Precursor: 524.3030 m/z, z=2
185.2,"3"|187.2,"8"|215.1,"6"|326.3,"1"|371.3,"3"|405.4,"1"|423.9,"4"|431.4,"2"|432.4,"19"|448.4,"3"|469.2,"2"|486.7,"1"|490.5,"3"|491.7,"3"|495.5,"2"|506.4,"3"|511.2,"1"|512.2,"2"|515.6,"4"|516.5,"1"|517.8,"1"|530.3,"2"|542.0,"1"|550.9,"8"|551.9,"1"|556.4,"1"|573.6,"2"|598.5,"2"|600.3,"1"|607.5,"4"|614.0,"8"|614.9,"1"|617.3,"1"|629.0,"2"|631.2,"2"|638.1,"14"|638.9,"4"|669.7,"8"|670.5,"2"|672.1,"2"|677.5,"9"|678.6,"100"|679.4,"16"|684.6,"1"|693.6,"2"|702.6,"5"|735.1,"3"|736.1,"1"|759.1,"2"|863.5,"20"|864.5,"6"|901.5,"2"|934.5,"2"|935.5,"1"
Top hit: IAWFVNGIK
Match confidence: secure
PTMs: none
Elemental formula: C52H78N12O11
Intensity explained: 20%
Backbone bonds with an ion: 3 of 8
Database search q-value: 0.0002
Observed mass: 1046.591 Da
Order not shown by the fragments: I1-A2, V5-K9
Peak identities: 530.3: y5; 677.5: y6; 863.5: y7; 432.4: y7++; 185.2: b2; 371.3: b3; 864.5: y7 M+1

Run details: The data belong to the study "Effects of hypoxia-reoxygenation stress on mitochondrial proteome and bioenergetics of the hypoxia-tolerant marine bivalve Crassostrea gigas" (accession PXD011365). Sample species: Magallana gigas. Conditions of this sample: material: gill mitochondria; extract: phosphoprotein-enriched mitochondrial proteins. enzyme=trypsin. The fragment scans are low resolution (about ±0.5 m/z).